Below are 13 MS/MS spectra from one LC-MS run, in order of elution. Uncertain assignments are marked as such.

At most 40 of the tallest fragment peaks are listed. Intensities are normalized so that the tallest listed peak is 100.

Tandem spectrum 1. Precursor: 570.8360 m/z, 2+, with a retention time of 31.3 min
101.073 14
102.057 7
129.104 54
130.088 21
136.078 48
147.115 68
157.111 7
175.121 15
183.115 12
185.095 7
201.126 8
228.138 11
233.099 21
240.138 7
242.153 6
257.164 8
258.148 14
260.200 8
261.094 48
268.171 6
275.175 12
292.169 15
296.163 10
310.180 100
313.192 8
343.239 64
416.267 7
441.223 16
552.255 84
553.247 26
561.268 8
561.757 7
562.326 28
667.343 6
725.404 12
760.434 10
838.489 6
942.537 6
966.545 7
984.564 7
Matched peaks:
  175.121 y1 +R
  416.267 y3 +IQ
  984.564 y9
  725.404 b7
  838.489 b8 +I
  966.545 b9 +Q
  157.111 y1-H2O
  562.326 prec-NH3^2+
  101.073 imm(Q)
  102.057 imm(E)
Proposed peptide: RGPITAEIQR (0.90)

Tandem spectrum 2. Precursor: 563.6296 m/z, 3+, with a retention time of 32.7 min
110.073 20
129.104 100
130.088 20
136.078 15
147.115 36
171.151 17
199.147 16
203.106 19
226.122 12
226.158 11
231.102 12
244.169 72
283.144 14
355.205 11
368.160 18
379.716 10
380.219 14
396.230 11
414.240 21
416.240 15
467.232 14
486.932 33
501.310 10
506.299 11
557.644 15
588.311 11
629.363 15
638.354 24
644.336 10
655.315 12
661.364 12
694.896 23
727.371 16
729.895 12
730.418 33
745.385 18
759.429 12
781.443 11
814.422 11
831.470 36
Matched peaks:
  147.115 y1 +K
  661.364 y11^2+
  729.895 y12^2+ +H
  486.932 y12^3+
  231.102 b2 +TE
  368.160 b3 +H
  467.232 b4 +V
  129.104 y1-H2O
  130.088 y1-NH3
  203.106 a2
  110.073 imm(H)
  136.078 imm(Y)
Proposed peptide: TEHVIEDQDKAYLK (0.90)

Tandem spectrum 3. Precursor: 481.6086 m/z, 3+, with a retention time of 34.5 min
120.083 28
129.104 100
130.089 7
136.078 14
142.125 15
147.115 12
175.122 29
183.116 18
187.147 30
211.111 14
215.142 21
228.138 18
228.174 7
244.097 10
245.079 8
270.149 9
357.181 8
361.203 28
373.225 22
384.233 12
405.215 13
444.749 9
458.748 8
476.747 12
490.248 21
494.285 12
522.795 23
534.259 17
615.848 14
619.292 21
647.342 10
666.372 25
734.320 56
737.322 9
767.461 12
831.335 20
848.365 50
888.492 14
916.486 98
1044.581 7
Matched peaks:
  147.115 y1 +K
  888.492 y9
  444.749 y9^2+
  494.285 y10^2+ +V
  130.089 y1-NH3
Proposed peptide: VNELVGEGKIEGAK (0.60); or something unlisted (0.40)

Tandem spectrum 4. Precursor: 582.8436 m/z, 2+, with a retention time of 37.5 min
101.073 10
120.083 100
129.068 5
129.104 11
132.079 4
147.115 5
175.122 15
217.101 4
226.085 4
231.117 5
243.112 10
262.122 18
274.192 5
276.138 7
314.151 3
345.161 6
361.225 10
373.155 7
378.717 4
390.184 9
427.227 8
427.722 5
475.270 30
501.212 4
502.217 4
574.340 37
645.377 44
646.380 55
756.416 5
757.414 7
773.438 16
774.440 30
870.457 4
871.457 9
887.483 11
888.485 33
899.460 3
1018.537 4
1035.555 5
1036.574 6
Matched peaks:
  147.115 y1 +K
  475.270 y8^2+
  1036.574 y9 +S
  1018.537 b9
Proposed peptide: KSYGQLEVLK (0.90)

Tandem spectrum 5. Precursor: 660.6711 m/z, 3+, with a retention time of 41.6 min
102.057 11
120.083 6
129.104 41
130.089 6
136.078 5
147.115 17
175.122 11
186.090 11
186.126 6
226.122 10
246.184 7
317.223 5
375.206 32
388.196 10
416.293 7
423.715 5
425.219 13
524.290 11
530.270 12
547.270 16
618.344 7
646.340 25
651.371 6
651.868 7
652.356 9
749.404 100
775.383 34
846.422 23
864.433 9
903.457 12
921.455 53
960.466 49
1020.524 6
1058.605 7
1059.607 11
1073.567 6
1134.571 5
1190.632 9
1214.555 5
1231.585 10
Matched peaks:
  175.122 y1 +R
  425.219 y3 +SY
  524.290 y4 +V
  652.356 y5 +Q
  749.404 y6 +P
  375.206 y6^2+
  864.433 y7 +D
  921.455 y8 +G
  1020.524 y9 +V
  1134.571 y10 +N
  547.270 b4
  646.340 b5 +V
  775.383 b6 +E
  388.196 b6^2+
  846.422 b7 +A
  423.715 b7^2+
  960.466 b8 +N
  530.270 b9^2+ +V
  1231.585 b11 +GD
  1214.555 b11-NH3
  618.344 a5
  186.090 internal AN
  226.122 internal PQ
  102.057 imm(E)
  120.083 imm(F)
  136.078 imm(Y)
Proposed peptide: REFNVEANVGDPQVSYR (0.90)

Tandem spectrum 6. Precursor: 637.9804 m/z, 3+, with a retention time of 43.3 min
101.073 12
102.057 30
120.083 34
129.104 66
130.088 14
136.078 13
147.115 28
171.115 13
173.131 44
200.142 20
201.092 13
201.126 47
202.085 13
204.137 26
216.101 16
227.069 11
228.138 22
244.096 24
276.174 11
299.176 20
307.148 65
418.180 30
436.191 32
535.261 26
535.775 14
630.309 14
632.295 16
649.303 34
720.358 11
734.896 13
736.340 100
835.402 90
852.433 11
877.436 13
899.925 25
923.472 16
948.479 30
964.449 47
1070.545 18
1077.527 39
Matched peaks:
  147.115 y1 +K
  307.148 y2 +C[+57.0215]
  436.191 y3 +E
  535.261 y4 +V
  649.303 y5 +N
  736.340 y6 +S
  835.402 y7 +V
  964.449 y8 +E
  899.925 y15^2+
  201.126 b2 +IS
  948.479 b8
  1077.527 b9 +E
  129.104 y1-H2O
  130.088 y1-NH3
  418.180 y3-H2O
  173.131 a2
  202.085 internal SN
  276.174 internal FK
  102.057 imm(E)
  120.083 imm(F)
Proposed peptide: ISDFKDEIEVSNVEC[+57.0215]K (0.99)

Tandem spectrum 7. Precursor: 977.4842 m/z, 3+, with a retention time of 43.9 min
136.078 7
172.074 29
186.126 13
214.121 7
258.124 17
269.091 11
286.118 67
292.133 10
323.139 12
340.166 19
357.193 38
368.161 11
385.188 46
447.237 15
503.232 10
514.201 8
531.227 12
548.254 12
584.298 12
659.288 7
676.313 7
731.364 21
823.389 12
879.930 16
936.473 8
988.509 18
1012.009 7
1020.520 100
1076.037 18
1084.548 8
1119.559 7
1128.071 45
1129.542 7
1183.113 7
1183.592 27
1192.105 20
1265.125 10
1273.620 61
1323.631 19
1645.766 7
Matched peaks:
  447.237 y4
  584.298 y5 +H
  731.364 y6 +F
  988.509 y9 +SAV
  1323.631 y12 +GYD
  1645.766 y15 +GQH
  823.389 y15^2+
  879.930 y16^2+ +L
  936.473 y17^2+ +I
  1020.520 y19^2+ +PA
  1084.548 y20^2+ +Q
  1128.071 y21^2+ +S
  1192.105 y22^2+ +Q
  1273.620 y23^2+ +Y
  172.074 b2 +GN
  286.118 b3 +N
  385.188 b4 +V
  548.254 b5 +Y
  676.313 b6 +Q
  1012.009 y19-NH3^2+
  1076.037 y20-NH3^2+
  1119.559 y21-NH3^2+
  1183.592 y22-NH3^2+
  1265.125 y23-NH3^2+
  269.091 b3-NH3
  368.161 b4-NH3
  531.227 b5-NH3
  659.288 b6-NH3
  258.124 a3
  357.193 a4
  186.126 internal NV-CO
  214.121 internal NV
  292.133 internal YQ
  136.078 imm(Y)
Proposed peptide: GNNVYQSQPAILGQHGYDSAVFHGNTR (0.99)

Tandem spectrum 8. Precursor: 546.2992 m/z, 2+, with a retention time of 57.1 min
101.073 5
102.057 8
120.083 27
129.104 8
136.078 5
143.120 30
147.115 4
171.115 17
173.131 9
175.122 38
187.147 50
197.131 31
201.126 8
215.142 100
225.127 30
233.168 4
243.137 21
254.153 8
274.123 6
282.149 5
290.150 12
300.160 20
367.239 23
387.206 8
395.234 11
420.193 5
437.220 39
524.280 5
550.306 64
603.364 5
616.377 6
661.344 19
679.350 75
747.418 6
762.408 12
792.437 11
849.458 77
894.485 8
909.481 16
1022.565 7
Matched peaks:
  175.122 y1 +R
  290.150 y2 +D
  437.220 y3 +F
  550.306 y4 +L
  679.350 y5 +E
  792.437 y6 +L
  849.458 y7 +G
  243.137 b2 +EL
  300.160 b3 +G
  420.193 y3-NH3
  661.344 y5-H2O
  225.127 b2-H2O
  282.149 b3-H2O
  395.234 b4-H2O
  524.280 b5-H2O
  102.057 a1
  215.142 a2
  143.120 internal LG-CO
  171.115 internal LG
  120.083 imm(F)
Proposed peptide: ELGLELFDR (0.99)

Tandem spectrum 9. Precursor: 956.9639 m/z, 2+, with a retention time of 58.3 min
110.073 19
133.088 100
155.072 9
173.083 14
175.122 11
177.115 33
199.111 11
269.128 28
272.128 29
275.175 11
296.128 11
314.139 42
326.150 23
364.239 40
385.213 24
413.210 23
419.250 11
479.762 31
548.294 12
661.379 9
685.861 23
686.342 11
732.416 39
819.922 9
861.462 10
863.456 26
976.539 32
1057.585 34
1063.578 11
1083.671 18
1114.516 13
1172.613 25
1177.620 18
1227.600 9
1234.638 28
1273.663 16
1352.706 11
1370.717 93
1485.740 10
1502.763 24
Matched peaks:
  1114.516 y10
  1227.600 y11 +I
  272.128 b3 +DGV
  385.213 b4 +I
  110.073 imm(H)
Proposed peptide: DGVIDWIEASEHDDIAK (0.90)

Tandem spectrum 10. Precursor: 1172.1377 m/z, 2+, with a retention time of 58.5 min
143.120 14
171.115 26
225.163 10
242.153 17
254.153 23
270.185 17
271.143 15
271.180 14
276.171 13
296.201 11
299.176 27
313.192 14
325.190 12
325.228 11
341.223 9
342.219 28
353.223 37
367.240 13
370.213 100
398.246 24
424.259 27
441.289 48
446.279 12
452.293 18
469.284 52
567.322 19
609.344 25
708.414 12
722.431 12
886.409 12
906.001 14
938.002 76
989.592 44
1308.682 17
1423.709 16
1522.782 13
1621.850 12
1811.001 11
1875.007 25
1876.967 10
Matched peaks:
  276.171 y2 +TR
  446.279 y4 +AV
  609.344 y5 +Y
  708.414 y6 +V
  989.592 y9 +PLA
  1308.682 y12 +GM[+15.9949]D
  1423.709 y13 +D
  1522.782 y14 +V
  1621.850 y15 +V
  1875.007 y18 +PGV
  938.002 y18^2+
  171.115 b2 +AV
  242.153 b3 +A
  313.192 b4 +A
  370.213 b5 +G
  469.284 b6 +V
  722.431 b9 +PGV
  1811.001 y18-CH4SO
  906.001 y18-CH4SO^2+
  143.120 a2
  342.219 a5
  441.289 a6
  254.153 internal GVP
  299.176 internal VAAG
  325.190 internal AGVP
  353.223 internal VPGV
  452.293 internal PGVVV
  567.322 internal PGVVVD
Proposed peptide: AVAAGVPGVVVDGM[+15.9949]DPLAVYAVTR (0.99)

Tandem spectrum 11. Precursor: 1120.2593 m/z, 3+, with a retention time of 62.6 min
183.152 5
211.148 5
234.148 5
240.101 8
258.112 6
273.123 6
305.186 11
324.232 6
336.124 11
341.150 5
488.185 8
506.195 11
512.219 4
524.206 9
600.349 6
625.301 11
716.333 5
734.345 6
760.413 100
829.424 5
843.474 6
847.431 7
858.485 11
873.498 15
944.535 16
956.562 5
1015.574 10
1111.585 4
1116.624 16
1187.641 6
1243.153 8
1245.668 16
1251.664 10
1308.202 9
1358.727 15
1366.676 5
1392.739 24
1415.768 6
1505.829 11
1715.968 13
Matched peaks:
  1111.585 y9
  1187.641 y21^2+
  1251.664 y22^2+ +Q
  1308.202 y23^2+ +I
  1358.727 y24^2+ +T
  258.112 b2 +EQ
  1243.153 y22-NH3^2+
  240.101 b2-H2O
  341.150 b3-H2O
  512.219 b5-H2O
  625.301 b6-H2O
Proposed peptide: EQTGNLTIQDLADLIEGSHVIQEQHTEVLK (0.60); or something unlisted (0.40)

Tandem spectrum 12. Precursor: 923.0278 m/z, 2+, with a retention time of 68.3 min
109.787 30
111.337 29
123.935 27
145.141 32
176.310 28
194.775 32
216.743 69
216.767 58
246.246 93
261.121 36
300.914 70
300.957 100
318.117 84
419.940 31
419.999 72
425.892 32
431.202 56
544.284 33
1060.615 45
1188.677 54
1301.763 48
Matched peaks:
  1060.615 y9
  1188.677 y10 +Q
  1301.763 y11 +I
  318.117 b3 +MDA
  431.202 b4 +I
  544.284 b5 +I
Proposed peptide: MDAIIIQQLTSELTLR (0.90)

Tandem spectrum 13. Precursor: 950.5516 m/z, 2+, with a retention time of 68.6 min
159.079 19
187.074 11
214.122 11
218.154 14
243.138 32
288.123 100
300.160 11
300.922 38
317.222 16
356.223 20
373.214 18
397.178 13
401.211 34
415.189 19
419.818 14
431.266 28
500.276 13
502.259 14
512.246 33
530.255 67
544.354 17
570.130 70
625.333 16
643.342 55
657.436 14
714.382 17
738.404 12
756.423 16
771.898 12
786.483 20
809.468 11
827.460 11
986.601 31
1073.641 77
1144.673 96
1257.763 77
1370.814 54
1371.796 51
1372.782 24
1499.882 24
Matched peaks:
  218.154 y2 +AK
  317.222 y3 +V
  431.266 y4 +N
  544.354 y5 +L
  657.436 y6 +I
  786.483 y7 +E
  986.601 y9 +SI
  1073.641 y10 +S
  1144.673 y11 +A
  1257.763 y12 +L
  1499.882 y14 +EI
  159.079 b2 +TG
  288.123 b3 +E
  401.211 b4 +I
  530.255 b5 +E
  643.342 b6 +I
  756.423 b7 +L
  827.460 b8 +A
  512.246 b5-H2O
  625.333 b6-H2O
  738.404 b7-H2O
  373.214 a4
  502.259 a5
  187.074 internal GE
  214.122 internal NV
  243.138 internal EI
  300.160 internal GEI
  356.223 internal IEI
Proposed peptide: TGEIEILASSIEILNVAK (0.99)

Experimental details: Sample details: material: bacterial cells; medium: meat simulation medium; time: exponential growth phase. enzyme=trypsin. Acquired on Q Exactive HF-X with HCD.